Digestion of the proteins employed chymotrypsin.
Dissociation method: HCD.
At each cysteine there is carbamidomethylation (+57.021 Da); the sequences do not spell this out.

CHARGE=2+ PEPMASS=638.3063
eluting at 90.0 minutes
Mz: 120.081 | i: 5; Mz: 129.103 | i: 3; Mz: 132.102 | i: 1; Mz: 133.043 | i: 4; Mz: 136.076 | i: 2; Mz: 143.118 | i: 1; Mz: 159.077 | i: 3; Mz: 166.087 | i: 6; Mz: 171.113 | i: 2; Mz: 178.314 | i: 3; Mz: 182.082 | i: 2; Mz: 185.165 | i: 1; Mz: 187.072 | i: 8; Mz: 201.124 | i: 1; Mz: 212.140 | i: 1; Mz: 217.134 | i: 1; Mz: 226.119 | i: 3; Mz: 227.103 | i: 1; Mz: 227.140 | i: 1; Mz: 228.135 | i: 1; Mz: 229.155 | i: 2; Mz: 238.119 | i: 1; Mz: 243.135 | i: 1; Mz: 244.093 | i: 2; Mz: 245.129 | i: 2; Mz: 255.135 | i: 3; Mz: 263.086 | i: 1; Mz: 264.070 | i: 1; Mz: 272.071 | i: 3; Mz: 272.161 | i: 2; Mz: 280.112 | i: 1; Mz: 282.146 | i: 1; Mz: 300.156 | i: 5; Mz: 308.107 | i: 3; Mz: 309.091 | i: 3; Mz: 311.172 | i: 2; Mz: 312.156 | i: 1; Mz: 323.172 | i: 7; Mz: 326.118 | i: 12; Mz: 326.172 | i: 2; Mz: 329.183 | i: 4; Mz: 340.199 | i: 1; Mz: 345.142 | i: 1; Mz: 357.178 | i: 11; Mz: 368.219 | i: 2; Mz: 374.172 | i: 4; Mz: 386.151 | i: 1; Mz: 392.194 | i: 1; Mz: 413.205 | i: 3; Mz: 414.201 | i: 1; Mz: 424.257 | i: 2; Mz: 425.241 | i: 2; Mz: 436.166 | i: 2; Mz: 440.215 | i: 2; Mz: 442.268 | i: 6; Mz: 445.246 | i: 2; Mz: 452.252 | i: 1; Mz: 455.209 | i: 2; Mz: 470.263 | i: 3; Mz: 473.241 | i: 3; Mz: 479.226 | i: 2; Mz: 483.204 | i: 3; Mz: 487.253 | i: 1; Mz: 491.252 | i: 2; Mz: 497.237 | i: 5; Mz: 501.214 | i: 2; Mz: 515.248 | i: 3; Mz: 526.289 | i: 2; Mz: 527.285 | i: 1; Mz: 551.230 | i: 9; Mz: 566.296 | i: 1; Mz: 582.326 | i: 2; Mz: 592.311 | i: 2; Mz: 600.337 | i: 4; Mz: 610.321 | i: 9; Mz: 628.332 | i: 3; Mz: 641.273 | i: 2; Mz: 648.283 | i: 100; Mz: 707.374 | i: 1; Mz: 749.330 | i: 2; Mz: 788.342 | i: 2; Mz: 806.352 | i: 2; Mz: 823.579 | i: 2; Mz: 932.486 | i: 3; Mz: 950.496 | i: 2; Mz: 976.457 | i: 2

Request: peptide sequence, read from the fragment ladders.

Precursor (2+) at m/z 638.3063: neutral mass 1274.598 Da.

y series, C-terminal residue first, counted from water plus a proton (19.018):
y1 166.087: +147.069 = F
y2 326.118: +160.031 = C(+57.02)
y4 551.230: +225.112 = a gap that could be P + Q
y5 648.283: +97.053 = P
y6 749.330: +101.047 = T
y7 806.352: +57.022 = G
y9 976.457: +170.105 = a gap that could be A + V, or G + L/I
From the last y ion up to MH+: 299.15 = a gap that could be L/I + W

The b ions, taken from the N-terminus, build up from a proton (1.007):
b ion 187.072: +186.065 = a gap that could be W, or A + D, or E + G
b ion 300.156: +113.084 = L/I
b ion 357.178: +57.022 = G
b ion 470.263: +113.085 = L/I
b ion 527.285: +57.022 = G
b ion 628.332: +101.047 = T
b ion 950.496: +322.164 = an unassigned stretch
From the final b ion to the whole peptide (MH+ minus water): 307.10 = a gap that could be C(+57.02) + F

These singly charged ions give only part of the sequence: [186.065 Da]LGLGTP[225.112 Da]CF. I and L are not distinguished.

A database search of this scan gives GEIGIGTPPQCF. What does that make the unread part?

186.065 Da is GE, whose residues add up to 186.064.
225.112 Da is PQ, whose residues add up to 225.111.
Peptide mass: 1274.597 Da (calculated).

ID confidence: high, 99%
Matched peaks:
- imm F, 120.081
- imm C(cam), 133.043
- int IG-28, 143.118
- a(2), 159.077
- y(1), 166.087
- int IG, 171.113
- b(2), 187.072
- int PQ, 226.119
- int GIG, 228.135
- int EI, 243.135
- a(3), 272.161
- b(3)-18, 282.146
- b(3), 300.156
- y(2)-18, 308.107
- int PPQ, 323.172
- y(2), 326.118
- a(4), 329.183
- b(4), 357.178
- int PQC, 386.151
- y(3)-18, 436.166
- a(5), 442.268
- b(5)-18, 452.252
- b(5), 470.263
- int PPQC, 483.204
- b(6), 527.285
- y(4), 551.230
- a(7), 600.337
- b(7)-18, 610.321
- b(7), 628.332
- y(5), 648.283
- b(8)-18, 707.374
- y(6), 749.330
- y(7)-18, 788.342
- y(7), 806.352
- b(10)-18, 932.486
- b(10), 950.496
- y(9), 976.457